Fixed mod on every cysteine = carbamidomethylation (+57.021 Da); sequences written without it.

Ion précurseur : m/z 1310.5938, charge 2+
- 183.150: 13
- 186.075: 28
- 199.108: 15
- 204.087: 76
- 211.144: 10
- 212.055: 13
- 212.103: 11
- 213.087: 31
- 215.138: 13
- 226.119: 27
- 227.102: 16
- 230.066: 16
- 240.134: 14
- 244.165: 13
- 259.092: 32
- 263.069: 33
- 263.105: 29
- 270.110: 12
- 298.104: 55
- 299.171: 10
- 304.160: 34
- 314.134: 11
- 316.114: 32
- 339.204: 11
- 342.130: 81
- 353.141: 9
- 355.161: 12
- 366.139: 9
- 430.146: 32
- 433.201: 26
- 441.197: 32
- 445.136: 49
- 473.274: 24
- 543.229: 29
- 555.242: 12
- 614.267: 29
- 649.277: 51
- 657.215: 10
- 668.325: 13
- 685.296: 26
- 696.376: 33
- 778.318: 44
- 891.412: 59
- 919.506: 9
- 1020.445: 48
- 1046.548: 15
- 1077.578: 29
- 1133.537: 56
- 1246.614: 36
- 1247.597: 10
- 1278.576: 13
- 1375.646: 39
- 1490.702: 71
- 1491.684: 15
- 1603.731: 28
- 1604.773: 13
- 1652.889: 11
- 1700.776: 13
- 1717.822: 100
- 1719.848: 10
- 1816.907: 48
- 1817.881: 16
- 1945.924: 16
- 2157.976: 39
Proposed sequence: EADM[Oxidation]PDEVNIDELLELESEEER
Probability correct: 0.99
PTMs: oxidation on M4 | Calculated mass: 2619.1382 Da | Precursor error: +13.3 ppm | Intensity explained: 61% | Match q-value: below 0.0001 | Order not fixed by the main ion series: E1-D3, P5-D6, N9-I10, S18-E19, E21-R22
Annotation: internal PD = 213.087, internal EE = 259.092, internal DM[Oxidation] = 263.069, b(3)-H2O = 298.104, y(2) = 304.160, b(3) = 316.114, internal PDE = 342.130, y(3) = 433.201, internal PDEV = 441.197, b(4)-H2O = 445.136, internal PDEVN = 555.242, y(5) = 649.277, b(6)-H2O = 657.215, internal PDEVNI = 668.325, y(6) = 778.318, y(7) = 891.412, y(8) = 1020.445, y(9) = 1133.537, y(10) = 1246.614, prec-CH4SO 2+ = 1278.576, y(11) = 1375.646, y(12) = 1490.702, y(14)-NH3 = 1700.776, y(14) = 1717.822, y(15) = 1816.907, y(16) = 1945.924, y(18) = 2157.976

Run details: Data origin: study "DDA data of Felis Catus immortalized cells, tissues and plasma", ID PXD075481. The biological material was derived from Felis catus. Conditions of this sample: material: brain tissue; health: healthy. Proteins were cut into peptides with trypsin. MS instrument: Q Exactive HF | fragmentation: HCD.